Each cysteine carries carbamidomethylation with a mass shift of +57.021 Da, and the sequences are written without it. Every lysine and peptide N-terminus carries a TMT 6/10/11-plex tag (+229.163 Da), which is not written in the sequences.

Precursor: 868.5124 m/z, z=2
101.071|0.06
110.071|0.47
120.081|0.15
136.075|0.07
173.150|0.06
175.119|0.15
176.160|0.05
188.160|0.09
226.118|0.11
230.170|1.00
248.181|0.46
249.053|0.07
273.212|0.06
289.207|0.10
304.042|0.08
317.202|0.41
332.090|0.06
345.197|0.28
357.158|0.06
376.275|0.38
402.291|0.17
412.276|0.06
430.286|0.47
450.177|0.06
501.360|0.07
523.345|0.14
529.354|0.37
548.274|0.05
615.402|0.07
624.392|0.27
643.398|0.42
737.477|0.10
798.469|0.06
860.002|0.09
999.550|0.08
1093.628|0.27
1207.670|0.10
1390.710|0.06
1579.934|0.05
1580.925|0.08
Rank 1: SIVNPQMITFK (prob. 99%)
Modified residues: only the fixed ones
Calculated mass: 1735.0108 Da
Error: -0.3 ppm
Bonds covered: 8 of 10
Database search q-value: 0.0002
Taxon: Oreochromis niloticus
Residues the ladder does not order: P5-M7
Fragment annotation: 101.071 [imm(Q)], 120.081 [imm(F)], 226.118 [PQ internal], 230.170 [tag ion], 289.207 [a1], 317.202 [b1], 357.158 [PQM internal], 376.275 [y1], 402.291 [a2], 412.276 [b2-H2O], 430.286 [b2], 501.360 [a3], 523.345 [y2], 529.354 [b3], 615.402 [a4], 624.392 [y3], 643.398 [b4], 737.477 [y4], 860.002 [precursor-NH3 2+], 999.550 [b7], 1093.628 [y7], 1207.670 [y8]

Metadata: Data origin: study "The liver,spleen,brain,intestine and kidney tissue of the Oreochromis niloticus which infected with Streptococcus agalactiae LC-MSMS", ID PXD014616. Sample: Oreochromis niloticus niloticus. Digestion was done with trypsin. The measurements used Q Exactive as the mass spectrometer and HCD for fragmentation.